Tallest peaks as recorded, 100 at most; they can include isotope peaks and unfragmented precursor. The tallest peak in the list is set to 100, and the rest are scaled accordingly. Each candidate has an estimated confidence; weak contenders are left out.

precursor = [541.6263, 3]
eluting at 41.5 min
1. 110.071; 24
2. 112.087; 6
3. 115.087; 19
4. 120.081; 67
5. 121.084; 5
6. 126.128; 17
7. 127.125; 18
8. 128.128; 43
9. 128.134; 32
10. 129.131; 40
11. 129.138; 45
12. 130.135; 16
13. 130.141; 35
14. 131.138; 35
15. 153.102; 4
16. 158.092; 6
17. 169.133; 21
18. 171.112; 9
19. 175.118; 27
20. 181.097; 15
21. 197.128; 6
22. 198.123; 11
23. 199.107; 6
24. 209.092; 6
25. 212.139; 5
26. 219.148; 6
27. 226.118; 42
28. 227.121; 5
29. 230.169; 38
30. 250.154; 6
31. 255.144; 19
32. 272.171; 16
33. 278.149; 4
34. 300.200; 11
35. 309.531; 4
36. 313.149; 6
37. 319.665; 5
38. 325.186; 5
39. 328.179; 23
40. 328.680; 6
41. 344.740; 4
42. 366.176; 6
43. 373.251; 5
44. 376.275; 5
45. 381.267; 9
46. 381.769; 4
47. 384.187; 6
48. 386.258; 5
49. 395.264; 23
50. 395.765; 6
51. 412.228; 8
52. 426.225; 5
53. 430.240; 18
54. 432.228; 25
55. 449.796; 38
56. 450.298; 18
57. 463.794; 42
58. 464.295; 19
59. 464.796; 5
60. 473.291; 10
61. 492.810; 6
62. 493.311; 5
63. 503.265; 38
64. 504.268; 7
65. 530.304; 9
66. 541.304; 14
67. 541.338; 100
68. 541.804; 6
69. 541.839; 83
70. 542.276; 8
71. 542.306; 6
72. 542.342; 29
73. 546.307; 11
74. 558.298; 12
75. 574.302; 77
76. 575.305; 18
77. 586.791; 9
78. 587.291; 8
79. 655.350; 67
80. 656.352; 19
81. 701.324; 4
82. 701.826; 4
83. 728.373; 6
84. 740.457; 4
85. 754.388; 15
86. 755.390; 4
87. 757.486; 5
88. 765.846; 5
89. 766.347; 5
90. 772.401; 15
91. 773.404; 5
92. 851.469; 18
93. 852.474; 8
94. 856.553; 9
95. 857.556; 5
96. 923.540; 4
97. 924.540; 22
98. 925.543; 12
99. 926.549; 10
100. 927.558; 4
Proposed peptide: [TMT6plex]-SDAAPTPVPQSAPR
Confidence: 0.99
Modifications: a TMT 6/10/11-plex tag on the N-terminus | Calculated monoisotopic mass: 1621.8627 Da | Explained intensity: 48% | Backbone bonds with an ion: 9 of 13 | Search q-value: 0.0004 | Taxon: Mus musculus | Observed mass: 1621.857 Da | Order not fixed by the main ion series: S1-D2, P5-T6, P7-V8, S11-A12
Ions assigned:
- Imm-R-NH3, 112.087
- reporter ion, 126.128
- reporter ion, 127.125
- reporter ion, 128.128
- reporter ion, 128.134
- reporter ion, 129.131
- reporter ion, 129.138
- reporter ion, 130.135
- reporter ion, 130.141
- reporter ion, 131.138
- y1-NH3, 158.092
- y1, 175.118
- whole tag, 230.169
- y2-NH3, 255.144
- y2, 272.171
- PQS internal, 313.149
- y6-NH3²⁺, 319.665
- VPQ internal, 325.186
- y6²⁺, 328.179
- y6²⁺ 13C, 328.680
- PQSA internal, 384.187
- y4-H2O, 412.228
- y4, 430.240
- b2, 432.228
- b3, 503.265
- b3 13C, 504.268
- a4, 546.307
- y5, 558.298
- b4, 574.302
- b4 13C, 575.305
- y6, 655.350
- y6 13C, 656.352
- b6-H2O, 754.388
- b6-H2O 13C, 755.390
- b6, 772.401
- b6 13C, 773.404
- y8, 851.469
- y8 13C, 852.474

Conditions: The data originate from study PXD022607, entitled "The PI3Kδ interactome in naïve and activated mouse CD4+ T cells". The sample comes from Mus musculus. Streptavidin pull-down of p110δ-AviTag or control from lysates; in-gel trypsin digestion; TMT10plex labelling; high-pH reversed-phase fractionation; nLC-MS/MS on Q Exactive Plus with HCD. The sample: material: CD4+ T cell blasts; extract: streptavidin affinity purification; mixed: p110δ-AviTag vs control pull-down, unstimulated vs TCR-stimulated. The sample was digested using trypsin. How were the spectra acquired? On Q Exactive Plus, using HCD.